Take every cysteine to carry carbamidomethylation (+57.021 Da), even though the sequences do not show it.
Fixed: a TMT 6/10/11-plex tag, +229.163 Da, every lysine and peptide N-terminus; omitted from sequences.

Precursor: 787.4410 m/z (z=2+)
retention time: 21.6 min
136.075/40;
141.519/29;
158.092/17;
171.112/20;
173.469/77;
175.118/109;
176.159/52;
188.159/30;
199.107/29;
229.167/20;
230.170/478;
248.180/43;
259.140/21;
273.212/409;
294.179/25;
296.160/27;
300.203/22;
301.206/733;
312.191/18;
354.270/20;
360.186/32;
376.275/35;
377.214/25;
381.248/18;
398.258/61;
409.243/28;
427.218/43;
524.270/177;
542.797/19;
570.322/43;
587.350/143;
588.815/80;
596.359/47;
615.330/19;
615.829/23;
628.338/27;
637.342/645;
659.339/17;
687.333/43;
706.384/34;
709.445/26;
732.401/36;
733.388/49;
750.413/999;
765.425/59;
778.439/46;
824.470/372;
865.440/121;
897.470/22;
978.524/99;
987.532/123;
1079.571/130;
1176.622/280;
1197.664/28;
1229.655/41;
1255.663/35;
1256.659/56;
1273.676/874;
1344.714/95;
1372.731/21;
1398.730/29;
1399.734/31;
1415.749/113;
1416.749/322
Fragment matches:
ion	m/z
immonium Y	136.08
y1-NH3	158.09
internal PT-CO	171.11
y1	175.12
internal PT	199.11
whole tag	230.17
y2-NH3	259.14
a1	273.21
internal PTI-H2O	294.18
internal PPT	296.16
b1	301.21
internal PTI	312.19
y3-NH3	360.19
y3	377.21
b2	398.26
internal PPTI	409.24
internal PTID	427.22
internal PPTID	524.27
y5-NH3	570.32
y5	587.35
y10^2+	588.82
b4	596.36
y11-H2O^2+	628.34
y11^2+	637.34
internal PPTIDY	687.33
b5	709.45
y6-H2O	732.40
y6-NH3	733.39
y6	750.41
parent-H2O^2+	778.44
b6	824.47
y7	865.44
y8	978.52
b7	987.53
y9	1079.57
y10	1176.62
b9	1197.66
y11-H2O	1255.66
y11-NH3	1256.66
y11	1273.68
Best match: APPTIDYPLTTR (0.99)
Modifications: only the fixed ones
Molecular formula: C69[13C]4H117N16[15N]O21
Calculated monoisotopic mass: 1572.8714 Da
Precursor error: -2.5 ppm
Backbone bonds with an ion: 9 of 11
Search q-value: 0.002
Protein match: Uncharacterized protein (CTHT_0013550, G0S1G8)
Neutral mass: 1572.867 Da
Cleavage: one end was not made by the enzyme
Stretches of unproven order: P8-L9

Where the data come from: Sample organism: Thermochaetoides thermophila. Recorded for this sample: strain: CGMCC 3.17990; material: mycelium; medium: CCM medium; time: 3 days growth; temperature: 30, 50 and 55 °C mixed in one TMT set; fraction: 11. Peptides were produced with trypsin as the protease. Spectra were acquired by HCD fragmentation; the instrument was Q Exactive Plus.